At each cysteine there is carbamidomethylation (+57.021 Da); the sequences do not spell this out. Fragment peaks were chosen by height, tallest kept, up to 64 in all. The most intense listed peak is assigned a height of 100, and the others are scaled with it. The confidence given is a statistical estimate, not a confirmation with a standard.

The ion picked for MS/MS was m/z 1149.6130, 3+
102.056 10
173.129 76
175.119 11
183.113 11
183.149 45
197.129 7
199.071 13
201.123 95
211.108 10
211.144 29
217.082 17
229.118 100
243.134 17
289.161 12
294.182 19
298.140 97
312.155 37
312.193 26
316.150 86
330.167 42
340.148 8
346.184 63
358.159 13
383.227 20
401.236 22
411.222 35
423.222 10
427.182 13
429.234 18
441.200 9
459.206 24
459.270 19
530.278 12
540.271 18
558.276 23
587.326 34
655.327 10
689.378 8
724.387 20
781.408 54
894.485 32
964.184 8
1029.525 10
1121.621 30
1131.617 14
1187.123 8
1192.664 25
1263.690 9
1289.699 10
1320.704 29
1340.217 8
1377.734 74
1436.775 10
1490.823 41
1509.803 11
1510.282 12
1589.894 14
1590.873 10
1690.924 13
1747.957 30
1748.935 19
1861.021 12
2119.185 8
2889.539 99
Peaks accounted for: 175.119 = y1 +R, 289.161 = y3 +GG, 346.184 = y4 +G, 459.270 = y5 +I, 587.326 = y6 +Q, 724.387 = y7 +H, 781.408 = y8 +G, 894.485 = y9 +L, 1121.621 = y12 +GGL, 1192.664 = y13 +A, 1263.690 = y14 +A, 1320.704 = y15 +G, 1377.734 = y16 +G, 689.378 = y16++, 1490.823 = y17 +I, 1589.894 = y18 +V, 1690.924 = y19 +T, 1747.957 = y20 +G, 1861.021 = y21 +L, 1131.617 = y26++, 1289.699 = y29++ +STQ, 1340.217 = y30++ +T, 2889.539 = y32 +PI, 1509.803 = y33++ +E, 229.118 = b2 +VE, 316.150 = b3 +S, 429.234 = b4 +I, 558.276 = b5 +E, 655.327 = b6 +P, 1187.123 = y27-NH3++, 1436.775 = y32-NH3++, 211.108 = b2-H2O, 298.140 = b3-H2O, 411.222 = b4-H2O, 540.271 = b5-H2O, 201.123 = a2, 401.236 = a4, 530.278 = a5, 183.149 = internal PI-CO, 199.071 = internal ES-H2O, 211.144 = internal PI, 217.082 = internal ES, 243.134 = internal IE, 294.182 = internal PIT-H2O, 312.155 = internal ESI-H2O, 312.193 = internal PIT, 330.167 = internal ESI, 459.206 = internal ESIE, 102.056 = immonium E
Proposed peptides: {"VESIEPITSTQGSSGLLGTVIGGAAGGLLGHQIGGGR": 0.99}
Monoisotopic mass: 3445.8165 Da
Protein: Glycine zipper 2TM domain-containing protein (H16_A0946, Q0KD30)
Species: Cupriavidus necator
Measured neutral mass: 3445.817 Da

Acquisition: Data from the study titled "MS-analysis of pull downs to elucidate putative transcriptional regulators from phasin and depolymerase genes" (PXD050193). Sample from Cupriavidus necator H16. Recorded for this sample: strain: Re2058/pCB113 (derived from H16); material: promoter pull-down eluate from crude protein extract; medium: mineral salts medium with canola oil and urea; treatment: promoter DNA pull-down. Enzyme: trypsin. The mass spectrometer was Q Exactive HF. The software merged each recognised isotope cluster into one peak at charge 1.